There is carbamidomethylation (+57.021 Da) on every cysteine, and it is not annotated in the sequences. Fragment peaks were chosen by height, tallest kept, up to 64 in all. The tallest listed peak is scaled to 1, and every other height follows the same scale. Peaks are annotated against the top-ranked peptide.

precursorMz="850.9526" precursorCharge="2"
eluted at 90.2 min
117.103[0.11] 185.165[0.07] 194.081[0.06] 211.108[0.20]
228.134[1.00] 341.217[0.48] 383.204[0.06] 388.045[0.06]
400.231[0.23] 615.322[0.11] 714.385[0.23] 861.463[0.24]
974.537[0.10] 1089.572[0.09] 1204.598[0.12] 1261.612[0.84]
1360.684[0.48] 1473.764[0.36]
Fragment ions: 211.108 b(2)-NH3, 228.134 b(2), 341.217 b(3), 383.204 y(3)-NH3, 400.231 y(3), 615.322 y(5), 714.385 y(6), 861.463 y(7), 974.537 y(8), 1089.572 y(9), 1204.598 y(10), 1261.612 y(11), 1360.684 y(12), 1473.764 y(13)
Best match: VQLVGDDLFVTNPQR (prob. 99%)
PTMs: none | Chemical formula: C75H121N21O24 | Calculated monoisotopic mass: 1699.8893 Da | Precursor error: +0.8 ppm | Intensity explained: 94% | Bonds covered: 10 of 14 | Protein: Phosphopyruvate hydratase (eno, A0ACD4B373) | Location: 305-319 | Residues whose order the peaks leave open: V1-Q2, T11-N12, P13-R15

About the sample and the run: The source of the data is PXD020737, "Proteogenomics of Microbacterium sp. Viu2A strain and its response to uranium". The specimen is from Microbacterium sp. Recorded for this sample: strain: Viu2A. Enzyme used for proteolysis: trypsin. MS used: Q Exactive HF.